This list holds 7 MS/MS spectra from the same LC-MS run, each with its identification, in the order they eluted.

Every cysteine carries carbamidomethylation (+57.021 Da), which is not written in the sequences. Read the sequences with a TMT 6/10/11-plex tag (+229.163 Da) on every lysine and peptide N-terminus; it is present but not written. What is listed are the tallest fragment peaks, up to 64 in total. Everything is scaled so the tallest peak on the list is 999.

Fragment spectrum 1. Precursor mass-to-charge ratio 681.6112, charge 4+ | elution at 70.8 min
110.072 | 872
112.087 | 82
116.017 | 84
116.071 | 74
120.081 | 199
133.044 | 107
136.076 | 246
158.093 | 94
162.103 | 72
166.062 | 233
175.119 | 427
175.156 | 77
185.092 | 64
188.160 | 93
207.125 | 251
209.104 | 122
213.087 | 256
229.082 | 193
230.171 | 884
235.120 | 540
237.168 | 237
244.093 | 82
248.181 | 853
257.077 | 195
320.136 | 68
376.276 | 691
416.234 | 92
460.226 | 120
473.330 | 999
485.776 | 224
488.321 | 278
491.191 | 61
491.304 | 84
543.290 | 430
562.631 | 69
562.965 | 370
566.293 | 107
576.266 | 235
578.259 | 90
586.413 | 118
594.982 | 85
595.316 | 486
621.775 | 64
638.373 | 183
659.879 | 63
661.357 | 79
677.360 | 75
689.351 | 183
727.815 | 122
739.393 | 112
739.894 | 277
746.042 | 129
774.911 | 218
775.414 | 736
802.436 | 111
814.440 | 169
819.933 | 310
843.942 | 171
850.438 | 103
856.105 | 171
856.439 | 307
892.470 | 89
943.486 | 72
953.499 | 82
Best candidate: GECIIYSNKDDRPNDLSLR (prob. 0.99)
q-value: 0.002
Peak assignments: {"230.17": "whole tag", "543.29": "y9++", "175.12": "y1+", "819.93": "b10++", "488.32": "y4+", "136.08": "immonium Y", "576.27": "b3+", "485.78": "y8++", "689.35": "b4+", "814.44": "y7+", "746.04": "b15+++", "802.44": "b5+", "133.04": "immonium C(cam)", "850.44": "b18+++", "158.09": "y1-NH3+", "416.23": "b2+", "112.09": "immonium R-NH3", "661.36": "a4+", "677.36": "p-NH3++++"}

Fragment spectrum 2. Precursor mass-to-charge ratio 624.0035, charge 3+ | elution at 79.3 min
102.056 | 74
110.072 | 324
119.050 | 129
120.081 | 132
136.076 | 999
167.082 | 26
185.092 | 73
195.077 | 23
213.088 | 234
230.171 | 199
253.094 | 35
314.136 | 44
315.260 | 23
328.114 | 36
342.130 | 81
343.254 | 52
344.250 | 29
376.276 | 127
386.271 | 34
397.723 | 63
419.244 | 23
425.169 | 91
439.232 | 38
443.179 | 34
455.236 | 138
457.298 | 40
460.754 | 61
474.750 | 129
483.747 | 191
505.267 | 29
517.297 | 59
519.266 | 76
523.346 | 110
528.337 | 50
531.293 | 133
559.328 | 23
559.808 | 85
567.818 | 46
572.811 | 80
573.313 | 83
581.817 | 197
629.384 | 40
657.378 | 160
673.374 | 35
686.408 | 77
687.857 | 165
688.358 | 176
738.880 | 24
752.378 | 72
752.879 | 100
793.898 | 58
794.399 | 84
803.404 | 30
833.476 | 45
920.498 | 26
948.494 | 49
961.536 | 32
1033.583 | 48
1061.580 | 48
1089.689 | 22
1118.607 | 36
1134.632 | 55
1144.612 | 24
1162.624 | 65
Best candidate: LNAEHDGAFYFK (prob. 0.99)
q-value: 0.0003
Peak assignments: {"136.08": "immonium Y", "110.07": "immonium H", "230.17": "whole tag", "483.75": "b7++", "657.38": "b4+", "455.24": "b6++", "120.08": "immonium F", "376.28": "y1+", "523.35": "y2+", "686.41": "y3+", "519.27": "b8++", "102.06": "immonium E", "397.72": "b5++", "343.25": "b1+", "528.34": "b3+", "833.48": "y4+", "629.38": "a4+", "457.30": "b2+", "253.09": "HD internal", "961.54": "y6+", "315.26": "a1+"}

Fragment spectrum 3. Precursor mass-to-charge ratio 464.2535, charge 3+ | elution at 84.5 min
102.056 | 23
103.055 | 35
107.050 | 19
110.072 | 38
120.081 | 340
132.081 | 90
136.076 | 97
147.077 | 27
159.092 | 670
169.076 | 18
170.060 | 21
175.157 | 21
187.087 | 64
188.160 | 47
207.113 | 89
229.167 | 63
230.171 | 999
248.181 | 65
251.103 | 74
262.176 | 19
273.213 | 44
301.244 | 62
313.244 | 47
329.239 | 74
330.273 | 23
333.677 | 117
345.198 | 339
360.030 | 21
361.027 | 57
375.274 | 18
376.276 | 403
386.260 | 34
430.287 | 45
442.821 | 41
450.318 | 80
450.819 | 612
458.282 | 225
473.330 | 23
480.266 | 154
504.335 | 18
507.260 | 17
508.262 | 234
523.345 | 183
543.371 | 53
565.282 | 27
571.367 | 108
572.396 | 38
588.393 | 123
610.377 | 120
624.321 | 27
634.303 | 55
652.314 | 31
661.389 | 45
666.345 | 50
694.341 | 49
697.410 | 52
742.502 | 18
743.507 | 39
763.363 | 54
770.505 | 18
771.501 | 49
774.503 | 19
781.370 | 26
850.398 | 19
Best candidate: DYWSSFK (prob. 0.99)
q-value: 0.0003
Peak assignments: {"230.17": "whole tag", "159.09": "immonium W", "376.28": "y1+", "120.08": "immonium F", "345.20": "b1+", "508.26": "b2+", "523.35": "y2+", "480.27": "a2+", "610.38": "y3+", "136.08": "immonium Y", "763.36": "b4-H2O+", "697.41": "y4+", "666.35": "a3+", "694.34": "b3+", "781.37": "b4+", "850.40": "b5-H2O+", "262.18": "y2++"}

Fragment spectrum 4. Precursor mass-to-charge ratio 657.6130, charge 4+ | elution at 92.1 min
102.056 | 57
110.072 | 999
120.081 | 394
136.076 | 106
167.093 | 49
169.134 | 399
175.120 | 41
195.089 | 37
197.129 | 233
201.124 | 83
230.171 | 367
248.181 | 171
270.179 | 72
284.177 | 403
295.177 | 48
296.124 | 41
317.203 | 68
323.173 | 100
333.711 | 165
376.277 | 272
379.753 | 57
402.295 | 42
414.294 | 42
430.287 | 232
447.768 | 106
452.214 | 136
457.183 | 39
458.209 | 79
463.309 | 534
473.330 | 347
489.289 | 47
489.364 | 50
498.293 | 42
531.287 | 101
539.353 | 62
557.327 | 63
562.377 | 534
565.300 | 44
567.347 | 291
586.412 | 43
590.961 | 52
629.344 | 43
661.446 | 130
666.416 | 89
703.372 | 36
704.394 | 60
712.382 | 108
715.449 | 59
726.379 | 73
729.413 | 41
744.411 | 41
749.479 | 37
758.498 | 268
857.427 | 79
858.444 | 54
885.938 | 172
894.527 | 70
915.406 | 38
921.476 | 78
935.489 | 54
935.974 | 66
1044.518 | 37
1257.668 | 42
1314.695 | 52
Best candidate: SLHVLDTFDGHFDGVPVVSK (prob. 0.99)
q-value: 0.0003
Peak assignments: {"110.07": "immonium H", "463.31": "y2+", "562.38": "y3+", "284.18": "b3++", "169.13": "VP-CO internal", "120.08": "immonium F", "230.17": "whole tag", "567.35": "b3+", "376.28": "y1+", "758.50": "y5+", "197.13": "VP internal", "430.29": "b2+", "885.94": "b14++", "333.71": "b4++", "661.45": "y4+", "447.77": "b6++", "666.42": "b4+", "857.43": "b13++", "726.38": "b11++", "894.53": "b6+", "317.20": "b1+", "539.35": "a3+", "379.75": "y5++", "590.96": "b14+++", "1314.70": "b10+", "167.09": "GH-CO internal", "489.29": "b7-H2O++", "629.34": "b9++", "1257.67": "b9+", "498.29": "b7++", "402.30": "a2+", "457.18": "FDGH internal", "195.09": "GH internal"}

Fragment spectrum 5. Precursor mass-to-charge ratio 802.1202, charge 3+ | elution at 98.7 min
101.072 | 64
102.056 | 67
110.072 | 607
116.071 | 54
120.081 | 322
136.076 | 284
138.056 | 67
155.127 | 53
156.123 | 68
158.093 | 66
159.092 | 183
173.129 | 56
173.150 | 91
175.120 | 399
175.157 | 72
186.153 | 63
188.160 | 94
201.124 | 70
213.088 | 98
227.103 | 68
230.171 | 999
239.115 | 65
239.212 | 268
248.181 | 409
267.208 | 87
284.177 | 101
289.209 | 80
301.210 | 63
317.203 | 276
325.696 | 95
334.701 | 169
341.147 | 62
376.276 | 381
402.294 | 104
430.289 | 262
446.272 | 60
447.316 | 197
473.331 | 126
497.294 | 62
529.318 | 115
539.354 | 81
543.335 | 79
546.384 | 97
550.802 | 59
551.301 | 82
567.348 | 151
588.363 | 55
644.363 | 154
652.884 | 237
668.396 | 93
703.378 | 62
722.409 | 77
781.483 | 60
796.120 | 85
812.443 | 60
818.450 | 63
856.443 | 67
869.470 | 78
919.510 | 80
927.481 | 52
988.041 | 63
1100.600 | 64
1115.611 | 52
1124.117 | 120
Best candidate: SLHTLFGDELCKVASLR (prob. 0.99)
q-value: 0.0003
Peak assignments: {"230.17": "whole tag", "110.07": "immonium H", "175.12": "y1+", "120.08": "immonium F", "317.20": "b1+", "430.29": "b2+", "652.88": "y9++", "334.70": "b4++", "567.35": "b3+", "402.29": "a2+", "284.18": "b3++", "325.70": "b4-H2O++", "668.40": "b4+", "796.12": "p-H2O+++", "539.35": "a3+", "919.51": "y14++", "289.21": "a1+", "201.12": "SL internal", "102.06": "immonium E", "158.09": "y1-NH3+", "239.12": "HT internal", "1100.60": "b8+", "988.04": "y15++", "781.48": "b5+", "446.27": "y4+", "812.44": "y12++", "550.80": "b8++", "173.13": "SL-CO internal", "588.36": "y8++"}

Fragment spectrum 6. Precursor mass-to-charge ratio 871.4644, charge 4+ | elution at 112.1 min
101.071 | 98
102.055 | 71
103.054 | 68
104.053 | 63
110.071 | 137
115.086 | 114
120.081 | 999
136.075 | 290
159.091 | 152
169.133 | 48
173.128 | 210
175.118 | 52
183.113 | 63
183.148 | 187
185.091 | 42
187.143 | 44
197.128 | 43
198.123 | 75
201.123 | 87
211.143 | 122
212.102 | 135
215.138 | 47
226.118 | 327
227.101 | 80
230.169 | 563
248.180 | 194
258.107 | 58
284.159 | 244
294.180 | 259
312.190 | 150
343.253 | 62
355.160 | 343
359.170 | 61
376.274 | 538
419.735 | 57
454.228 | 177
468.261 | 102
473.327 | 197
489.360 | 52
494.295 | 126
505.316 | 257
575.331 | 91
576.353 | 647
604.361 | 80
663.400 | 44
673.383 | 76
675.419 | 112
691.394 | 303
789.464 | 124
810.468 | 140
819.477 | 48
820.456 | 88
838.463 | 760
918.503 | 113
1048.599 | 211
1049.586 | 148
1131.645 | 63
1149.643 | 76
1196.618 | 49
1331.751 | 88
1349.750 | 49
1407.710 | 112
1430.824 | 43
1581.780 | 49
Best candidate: LFNSFPITVTVPQEVSSPNFMENVAEK (prob. 0.99)
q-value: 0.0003
Peak assignments: {"120.08": "immonium F", "838.46": "b5+", "576.35": "y3+", "230.17": "whole tag", "376.27": "y1+", "355.16": "PQE internal", "226.12": "PQ internal", "691.39": "b4+", "294.18": "PIT-H2O internal", "505.32": "y2+", "1048.60": "b7+", "173.13": "TV-CO internal", "183.15": "PI-CO internal", "454.23": "VPQE internal", "312.19": "PIT internal", "810.47": "a5+", "212.10": "PN internal", "789.46": "y5+", "211.14": "PI internal", "918.50": "y6+", "675.42": "y4+", "1407.71": "y10+", "101.07": "immonium Q", "1331.75": "b10-H2O+", "820.46": "b5-H2O+", "201.12": "TV internal", "604.36": "b3+", "1149.64": "b8+", "673.38": "b4-H2O+", "198.12": "PQ-CO internal", "102.06": "immonium E", "1131.65": "b8-H2O+", "183.11": "TV-H2O internal", "104.05": "immonium M", "343.25": "b1+", "359.17": "PNF internal", "258.11": "QE internal", "1196.62": "y8+", "1349.75": "b10+", "1581.78": "y12+", "169.13": "VP-CO internal", "215.14": "IT internal", "663.40": "a4+", "187.14": "IT-CO internal", "197.13": "VP internal", "1430.82": "b11-H2O+", "185.09": "SP internal"}

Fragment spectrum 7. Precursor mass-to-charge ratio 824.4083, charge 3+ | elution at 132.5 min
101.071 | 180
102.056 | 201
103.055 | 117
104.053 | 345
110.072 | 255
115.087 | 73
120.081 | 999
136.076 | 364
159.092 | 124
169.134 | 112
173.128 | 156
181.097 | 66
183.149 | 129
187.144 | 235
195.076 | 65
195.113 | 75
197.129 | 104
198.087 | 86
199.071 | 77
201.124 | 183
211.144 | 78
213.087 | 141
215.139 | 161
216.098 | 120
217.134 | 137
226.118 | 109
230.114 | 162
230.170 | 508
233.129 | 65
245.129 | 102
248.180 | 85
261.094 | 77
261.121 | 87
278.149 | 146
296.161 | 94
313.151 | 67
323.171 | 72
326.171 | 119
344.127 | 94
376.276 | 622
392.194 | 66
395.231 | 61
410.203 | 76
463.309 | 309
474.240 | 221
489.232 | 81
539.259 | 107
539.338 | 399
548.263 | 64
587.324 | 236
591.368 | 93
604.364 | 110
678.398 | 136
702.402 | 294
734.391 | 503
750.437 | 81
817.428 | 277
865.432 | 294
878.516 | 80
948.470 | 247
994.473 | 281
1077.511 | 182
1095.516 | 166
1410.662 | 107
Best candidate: EDIFMETLSDIMDYYK (prob. 0.99)
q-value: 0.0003
Peak assignments: {"120.08": "immonium F", "376.28": "y1+", "230.17": "whole tag", "734.39": "b4+", "539.34": "y2+", "136.08": "immonium Y", "104.05": "immonium M", "702.40": "y3+", "865.43": "b5+", "994.47": "b6+", "817.43": "y4+", "948.47": "y5+", "587.32": "b3+", "187.14": "TL-CO internal", "474.24": "b2+", "102.06": "immonium E", "201.12": "LS internal", "1077.51": "b7-H2O+", "1095.52": "b7+", "215.14": "TL internal", "173.13": "LS-CO internal", "1410.66": "b10+", "197.13": "TL-H2O internal"}

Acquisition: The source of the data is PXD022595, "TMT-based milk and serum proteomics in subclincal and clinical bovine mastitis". Species of origin: Bos taurus. Experimental condition: material: serum. The peptides result from digestion with trypsin. These spectra were measured on Q Exactive.